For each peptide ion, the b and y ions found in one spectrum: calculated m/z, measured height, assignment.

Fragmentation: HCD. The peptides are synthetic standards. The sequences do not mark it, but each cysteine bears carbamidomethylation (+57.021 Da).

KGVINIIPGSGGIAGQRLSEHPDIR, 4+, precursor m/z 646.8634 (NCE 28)
175.119 2 y1
250.645 1 y4^2+
288.203 26 y2
313.205 2 b6^2+
369.747 4 b7^2+
398.276 2 b4
460.244 2 y12^3+
497.939 1 y13^3+
500.283 4 y4
512.319 14 b5
516.946 1 y14^3+
535.953 3 y15^3+
547.322 1 b12^2+
564.964 3 y16^3+
616.322 71 y18^3+
625.403 71 b6
637.342 2 y5
654.017 3 y19^3+
654.344 12 y11^2+
689.863 20 y12^2+
695.724 2 b21^3+
738.487 34 b7
746.405 3 y13^2+
766.417 8 b23^3+
767.421 3 y22^3+
774.916 4 y14^2+
803.426 9 y15^2+
846.942 7 y16^2+
875.453 12 y17^2+
892.561 2 b9
923.980 100 y18^2+
974.552 2 b20^2+
1093.636 4 b12

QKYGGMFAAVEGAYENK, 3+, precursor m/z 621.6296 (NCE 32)
147.113 7 y1
257.161 1 b2
261.156 36 y2
333.157 1 b6^2+
390.198 18 y3
406.692 5 b7^2+
420.224 3 b3
442.210 20 b8^2+
455.219 8 y8^2+
477.729 9 b9^2+
490.738 1 y9^2+
553.262 28 y4
624.299 15 y5
665.308 7 b6
681.320 98 y6
737.345 5 b14^2+
810.363 100 y7
812.376 10 b7
883.413 13 b8
909.431 37 y8
954.450 25 b9
980.468 24 y9
1051.505 10 y10
1053.519 3 b10

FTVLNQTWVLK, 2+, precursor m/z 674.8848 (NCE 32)
147.113 24 y1
249.123 66 b2
260.197 34 y2
348.192 16 b3
359.265 22 y3
444.751 2 y7^2+
461.276 3 b4
501.293 4 y8^2+
545.345 27 y4
575.319 2 b5
646.392 31 y5
703.377 1 b6
774.451 24 y6
888.494 100 y7
1001.578 93 y8
1100.646 46 y9
1201.694 10 y10

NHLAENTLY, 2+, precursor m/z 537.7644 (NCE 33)
182.081 100 y1
252.109 54 b2
295.165 17 y2
340.162 3 b6^2+
365.193 58 b3
390.685 17 b7^2+
436.230 34 b4
565.273 48 b5
679.316 53 b6
780.363 91 b7
893.448 6 b8

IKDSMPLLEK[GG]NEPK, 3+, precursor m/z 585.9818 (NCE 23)
147.113 15 y1
242.186 13 b2
244.166 48 y2
336.673 17 b6^2+
357.213 9 b3
365.198 8 y5^2+
393.215 9 b7^2+
429.719 11 y6^2+
449.757 19 b8^2+
486.261 32 y7^2+
487.251 26 y4
575.286 26 b5
591.330 72 y9^2+
635.347 13 b10^2+
656.850 18 y10^2+
672.339 11 b6
692.369 11 b11^2+
700.366 14 y11^2+
729.389 36 y5
756.890 33 b12^2+
757.880 100 y12^2+
785.423 54 b7
805.416 88 b13^2+
821.927 33 y13^2+
858.432 65 y6
898.507 22 b8
971.516 47 y7
1027.549 11 b9

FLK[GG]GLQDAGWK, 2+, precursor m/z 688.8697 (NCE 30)
147.113 13 y1
261.160 12 b2
333.192 6 y2
390.214 10 y3
461.251 19 y4
503.298 43 b3
558.793 67 y9^2+
560.319 3 b4
576.278 12 y5
615.336 20 y10^2+
673.403 4 b5
704.336 14 y6
801.462 3 b6
817.420 10 y7
874.442 100 y8
916.489 3 b7
987.526 4 b8
1044.547 3 b9
1116.580 45 y9
1229.664 2 y10
1230.627 3 b10

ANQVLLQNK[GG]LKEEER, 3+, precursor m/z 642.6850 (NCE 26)
175.119 2 y1
186.087 10 b2
304.162 4 y2
314.146 21 b3
413.214 9 b4
433.204 1 y3
523.285 2 y7^2+
526.298 4 b5
562.247 3 y4
580.307 8 y8^2+
639.382 1 b6
644.336 18 y9^2+
690.342 2 y5
700.878 43 y10^2+
757.420 100 y11^2+
803.426 2 y6
806.954 61 y12^2+
870.984 29 y13^2+
876.468 1 b14^2+
928.005 2 y14^2+

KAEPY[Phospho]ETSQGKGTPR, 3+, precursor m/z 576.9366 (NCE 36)
175.119 8 y1
200.139 11 b2
272.172 23 y2
279.672 2 y5^2+
308.182 7 y6^2+
329.182 29 b3
372.212 3 y7^2+
373.219 8 y3
415.728 9 y8^2+
426.235 2 b4
430.241 63 y4
450.181 2 b7^2+
466.251 10 y9^2+
530.773 4 y10^2+
558.336 13 y5
615.357 63 y6
652.288 9 y11^2+
669.264 8 b5
678.795 6 b12^2+
700.814 100 y12^2+
743.416 17 y7
798.307 10 b6
800.854 4 y14^2+
830.448 24 y8
899.355 6 b7
931.496 17 y9
986.387 3 b8
1060.538 11 y10
1303.568 4 y11
1400.621 3 y12